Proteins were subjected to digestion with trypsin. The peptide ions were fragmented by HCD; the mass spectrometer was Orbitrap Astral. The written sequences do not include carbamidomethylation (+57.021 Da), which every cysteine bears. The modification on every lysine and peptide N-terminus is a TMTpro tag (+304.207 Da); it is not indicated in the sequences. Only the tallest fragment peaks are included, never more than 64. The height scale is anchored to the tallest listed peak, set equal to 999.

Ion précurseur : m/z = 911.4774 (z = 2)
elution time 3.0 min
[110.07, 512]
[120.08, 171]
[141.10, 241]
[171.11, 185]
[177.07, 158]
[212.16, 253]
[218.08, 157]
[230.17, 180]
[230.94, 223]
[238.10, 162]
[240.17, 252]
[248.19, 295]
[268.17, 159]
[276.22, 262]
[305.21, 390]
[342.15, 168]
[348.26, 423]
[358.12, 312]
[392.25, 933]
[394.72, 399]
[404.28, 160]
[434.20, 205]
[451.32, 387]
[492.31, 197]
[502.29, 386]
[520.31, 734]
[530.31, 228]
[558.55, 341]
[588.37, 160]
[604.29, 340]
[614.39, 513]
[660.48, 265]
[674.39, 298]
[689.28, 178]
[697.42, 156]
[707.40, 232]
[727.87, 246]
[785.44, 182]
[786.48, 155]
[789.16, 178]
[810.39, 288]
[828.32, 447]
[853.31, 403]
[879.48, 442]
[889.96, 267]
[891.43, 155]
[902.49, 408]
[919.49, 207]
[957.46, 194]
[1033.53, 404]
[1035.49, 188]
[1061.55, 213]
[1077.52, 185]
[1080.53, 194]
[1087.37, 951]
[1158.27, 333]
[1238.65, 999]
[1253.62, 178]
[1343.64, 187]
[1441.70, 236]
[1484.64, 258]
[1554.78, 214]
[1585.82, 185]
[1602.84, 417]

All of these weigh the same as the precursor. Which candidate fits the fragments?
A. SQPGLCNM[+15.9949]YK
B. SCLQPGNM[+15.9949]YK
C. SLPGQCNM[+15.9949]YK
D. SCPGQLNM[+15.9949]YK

Candidate A: SQPGLCNM[+15.9949]YK. Ion matches (b and y): 7 for A, 4 for B, 5 for C and 4 for D.

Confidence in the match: very strong, 99%
Peak labels: 392.25 is b1, 520.31 is b2, 614.39 is y2, 879.48 is prec-CH4SO^2, 902.49 is prec-H2O^2, 451.32 is y1, 502.29 is b2-H2O, 674.39 is b4, 1061.55 is b7, 492.31 is a2, 1035.49 is y5, 689.28 is internal PGLCNM[+15.9949], 268.17 is internal PGL